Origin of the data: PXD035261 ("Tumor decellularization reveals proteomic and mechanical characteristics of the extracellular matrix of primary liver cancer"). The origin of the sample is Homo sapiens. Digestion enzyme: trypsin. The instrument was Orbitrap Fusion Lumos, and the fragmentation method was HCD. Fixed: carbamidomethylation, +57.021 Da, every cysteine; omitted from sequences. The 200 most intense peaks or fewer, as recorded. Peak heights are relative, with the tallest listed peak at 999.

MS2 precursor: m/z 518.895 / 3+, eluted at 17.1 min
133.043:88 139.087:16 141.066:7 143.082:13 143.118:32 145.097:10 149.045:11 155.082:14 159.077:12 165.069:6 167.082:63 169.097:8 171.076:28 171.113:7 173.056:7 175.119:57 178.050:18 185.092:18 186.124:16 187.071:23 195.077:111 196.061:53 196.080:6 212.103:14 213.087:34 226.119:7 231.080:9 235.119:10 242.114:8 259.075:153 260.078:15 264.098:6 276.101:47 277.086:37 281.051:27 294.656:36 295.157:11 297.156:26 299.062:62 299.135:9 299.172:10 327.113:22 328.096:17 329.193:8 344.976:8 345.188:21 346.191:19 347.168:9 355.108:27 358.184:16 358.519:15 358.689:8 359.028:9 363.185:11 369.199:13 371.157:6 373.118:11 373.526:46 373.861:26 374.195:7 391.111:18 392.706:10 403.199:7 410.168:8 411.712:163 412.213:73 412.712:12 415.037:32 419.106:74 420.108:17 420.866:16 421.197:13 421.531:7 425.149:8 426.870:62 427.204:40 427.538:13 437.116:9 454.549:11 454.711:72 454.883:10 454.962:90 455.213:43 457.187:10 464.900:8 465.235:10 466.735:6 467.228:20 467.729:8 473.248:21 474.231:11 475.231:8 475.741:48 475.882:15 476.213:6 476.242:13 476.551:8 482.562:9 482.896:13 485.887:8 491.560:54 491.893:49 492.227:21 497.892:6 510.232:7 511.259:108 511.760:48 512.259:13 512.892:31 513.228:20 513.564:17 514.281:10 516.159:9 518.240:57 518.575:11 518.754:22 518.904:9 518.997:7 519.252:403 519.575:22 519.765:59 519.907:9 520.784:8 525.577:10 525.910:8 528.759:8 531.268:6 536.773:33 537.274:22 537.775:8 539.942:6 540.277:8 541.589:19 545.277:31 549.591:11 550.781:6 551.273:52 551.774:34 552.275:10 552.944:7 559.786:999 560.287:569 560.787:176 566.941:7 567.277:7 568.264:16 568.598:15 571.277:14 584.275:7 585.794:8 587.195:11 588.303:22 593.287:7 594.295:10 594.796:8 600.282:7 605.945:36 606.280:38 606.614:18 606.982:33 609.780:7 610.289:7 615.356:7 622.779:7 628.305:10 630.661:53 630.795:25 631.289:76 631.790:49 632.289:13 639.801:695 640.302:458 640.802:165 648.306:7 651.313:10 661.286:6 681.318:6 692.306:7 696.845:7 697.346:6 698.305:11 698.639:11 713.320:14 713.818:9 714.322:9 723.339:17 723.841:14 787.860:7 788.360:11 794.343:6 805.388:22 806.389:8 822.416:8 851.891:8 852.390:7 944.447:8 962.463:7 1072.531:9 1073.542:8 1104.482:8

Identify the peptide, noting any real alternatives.
EM[+15.9949]CPAQPHPCRR
Probability correct: 0.99

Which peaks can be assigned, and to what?
175.119 y1
588.303 y4
294.656 y4²⁺
363.185 y5²⁺
822.416 y6
411.712 y6²⁺
475.741 y7²⁺
511.259 y8²⁺
559.786 y9²⁺
373.526 y9³⁺
639.801 y10²⁺
426.870 y10³⁺
713.320 y11²⁺
475.882 y11³⁺
277.086 b2
437.116 b3
571.277 y4-NH3
805.388 y6-NH3
403.199 y6-NH3²⁺
467.228 y7-NH3²⁺
551.273 y9-NH3²⁺
631.289 y10-NH3²⁺
681.318 y11-CH4SO²⁺
213.087 b2-CH4SO
259.075 b2-H2O
373.118 b3-CH4SO
419.106 b3-H2O
516.159 b4-H2O
587.195 b5-H2O
512.892 precursor-H2O³⁺
169.097 internal-PA
226.119 internal-QP
235.119 internal-PH
297.156 internal-PAQ
457.187 internal-CPAQ
531.268 internal-PAQPH
648.306 internal-PHPCR
133.043 imm. C(cam)
260.078 b2-H2O+i
295.157 y4²⁺+i
373.861 y9³⁺+i
374.195 y9³⁺+2i
412.213 y6²⁺+i
412.712 y6²⁺+2i
420.108 b3-H2O+i
427.204 y10³⁺+i
427.538 y10³⁺+2i
467.729 y7-NH3²⁺+i
476.213 y11³⁺+i
476.242 y7²⁺+i
476.551 y11³⁺+2i
511.760 y8²⁺+i
512.259 y8²⁺+2i
513.228 precursor-H2O³⁺+i
513.564 precursor-H2O³⁺+2i
551.774 y9-NH3²⁺+i
552.275 y9-NH3²⁺+2i
560.287 y9²⁺+i
560.787 y9²⁺+2i
631.790 y10-NH3²⁺+i
632.289 y10-NH3²⁺+2i
640.302 y10²⁺+i
640.802 y10²⁺+2i
713.818 y11²⁺+i
714.322 y11²⁺+2i
806.389 y6-NH3+i